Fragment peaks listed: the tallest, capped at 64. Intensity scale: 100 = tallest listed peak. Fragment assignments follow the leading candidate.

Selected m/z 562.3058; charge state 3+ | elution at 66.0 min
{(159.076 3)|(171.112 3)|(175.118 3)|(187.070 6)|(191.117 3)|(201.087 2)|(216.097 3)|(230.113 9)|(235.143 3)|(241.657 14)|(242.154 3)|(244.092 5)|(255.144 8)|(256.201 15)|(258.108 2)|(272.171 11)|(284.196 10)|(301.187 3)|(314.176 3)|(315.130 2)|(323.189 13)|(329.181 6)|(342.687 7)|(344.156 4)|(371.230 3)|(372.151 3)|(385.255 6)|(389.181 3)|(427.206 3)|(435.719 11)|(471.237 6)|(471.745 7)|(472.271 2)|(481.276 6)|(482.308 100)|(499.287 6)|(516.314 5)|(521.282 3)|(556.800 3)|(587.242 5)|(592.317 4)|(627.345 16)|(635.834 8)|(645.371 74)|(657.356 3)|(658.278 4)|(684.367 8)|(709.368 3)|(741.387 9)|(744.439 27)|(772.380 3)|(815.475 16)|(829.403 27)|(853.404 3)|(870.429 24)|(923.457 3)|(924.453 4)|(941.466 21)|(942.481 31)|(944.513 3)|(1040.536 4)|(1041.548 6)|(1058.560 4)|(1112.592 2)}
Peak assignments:
482.31	y4
645.37	y5
744.44	y6
870.43	b8
941.47	b9
815.48	y7
627.35	b5
256.20	a2
241.66	y4++
323.19	y5++
272.17	y2
284.20	b2
741.39	b7
684.37	b6
255.14	y2-NH3
187.07	GE internal
481.28	b4-H2O
499.29	b4
385.26	y3
329.18	LSQ internal
244.09	GGE internal
344.16	SQQ internal
1040.54	b10
1058.56	y10
853.40	b8-NH3
159.08	GE-CO internal
944.51	y8
216.10	SQ internal
171.11	b1
923.46	b9-H2O
175.12	y1
371.23	b3
372.15	QGGE internal
258.11	GEA internal
315.13	GGEA internal
201.09	EA internal
Match: (cam)-ILSQQGGEAVYPLPR, 85%
PTMs: carbamidomethylation on the N-terminus; Formula: C75H121N21O23; Calculated mass: 1683.8944 Da; Mass error: +0.7 ppm; Cleavages seen: 14 of 14; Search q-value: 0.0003; Observed mass: 1683.896 Da; Order not shown by the fragments: none

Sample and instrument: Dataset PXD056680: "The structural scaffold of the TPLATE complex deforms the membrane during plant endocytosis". Species: Arabidopsis thaliana. The digesting enzyme was trypsin.